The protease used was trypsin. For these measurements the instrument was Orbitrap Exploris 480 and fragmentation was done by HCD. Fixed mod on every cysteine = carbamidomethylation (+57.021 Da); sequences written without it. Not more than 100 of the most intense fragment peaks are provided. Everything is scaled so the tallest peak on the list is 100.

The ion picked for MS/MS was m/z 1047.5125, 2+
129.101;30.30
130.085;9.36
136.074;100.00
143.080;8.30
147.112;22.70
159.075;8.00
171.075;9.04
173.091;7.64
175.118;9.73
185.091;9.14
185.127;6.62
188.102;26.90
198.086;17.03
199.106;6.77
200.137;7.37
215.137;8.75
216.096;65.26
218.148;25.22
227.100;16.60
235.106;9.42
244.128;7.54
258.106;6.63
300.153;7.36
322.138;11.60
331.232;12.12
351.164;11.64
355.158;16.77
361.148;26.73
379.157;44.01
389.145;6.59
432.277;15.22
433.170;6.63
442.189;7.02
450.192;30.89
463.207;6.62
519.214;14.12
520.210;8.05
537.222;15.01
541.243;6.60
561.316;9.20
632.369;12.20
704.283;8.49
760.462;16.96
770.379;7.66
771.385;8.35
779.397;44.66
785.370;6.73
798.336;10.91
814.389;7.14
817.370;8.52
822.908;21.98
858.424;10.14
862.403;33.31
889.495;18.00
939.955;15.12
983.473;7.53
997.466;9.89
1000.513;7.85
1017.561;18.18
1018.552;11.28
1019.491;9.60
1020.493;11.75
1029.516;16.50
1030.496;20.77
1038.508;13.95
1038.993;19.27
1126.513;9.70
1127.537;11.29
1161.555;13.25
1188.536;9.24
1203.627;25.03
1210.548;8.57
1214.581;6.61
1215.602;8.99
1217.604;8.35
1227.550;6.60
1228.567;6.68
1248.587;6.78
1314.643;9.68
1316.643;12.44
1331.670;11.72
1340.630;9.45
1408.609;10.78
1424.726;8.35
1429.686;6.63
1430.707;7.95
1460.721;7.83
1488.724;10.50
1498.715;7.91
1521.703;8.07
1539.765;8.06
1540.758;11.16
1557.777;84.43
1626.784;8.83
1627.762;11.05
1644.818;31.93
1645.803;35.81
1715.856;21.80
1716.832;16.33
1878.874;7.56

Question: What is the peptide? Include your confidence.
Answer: {"NTYASPEQWQEKAETLAK": "high"}

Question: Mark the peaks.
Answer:
136.074,Imm-Y
1557.777,y13
216.096,b2
779.397,y13 2+
379.157,b3
1644.818,y14
450.192,b4
129.101,y1-H2O
188.102,a2
361.148,b3-H2O
218.148,y2
1203.627,y10
147.112,y1
822.908,y14 2+
1715.856,y15
1038.993,p-NH3 2+
1017.561,y9
889.495,y8
198.086,b2-H2O
760.462,y7
355.158,internal PEQ
227.100,internal PE
432.277,y4
939.955,y16 2+
537.222,b5
519.214,b5-H2O
1038.508,p-H2O 2+
632.369,y6
331.232,y3
1331.670,y11
351.164,a3
322.138,internal YAS
1540.758,y13-NH3
1627.762,y14-NH3
798.336,internal PEQWQE
858.424,y15 2+
1314.643,y11-NH3
235.106,internal YA
130.085,y1-NH3
561.316,y5
185.091,internal SP
1626.784,y14-H2O
215.137,internal TL
1539.765,y13-H2O
520.210,b5-NH3
159.075,internal AS
1000.513,y9-NH3
1460.721,y12
770.379,y13-H2O 2+
1878.874,y16
200.137,y2-H2O
814.389,y14-NH3 2+
442.189,internal SPEQ
199.106,internal PE-CO
433.170,b4-NH3
258.106,internal EQ
185.127,internal LA

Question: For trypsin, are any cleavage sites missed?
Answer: 1 in total, after K12.

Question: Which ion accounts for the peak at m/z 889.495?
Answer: For m/z 889.495, the assignment is y8: the last 8 residues (EKAETLAK), charge 1+.

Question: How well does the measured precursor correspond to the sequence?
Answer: Expected m/z 1047.5106; deviation +1.9 ppm.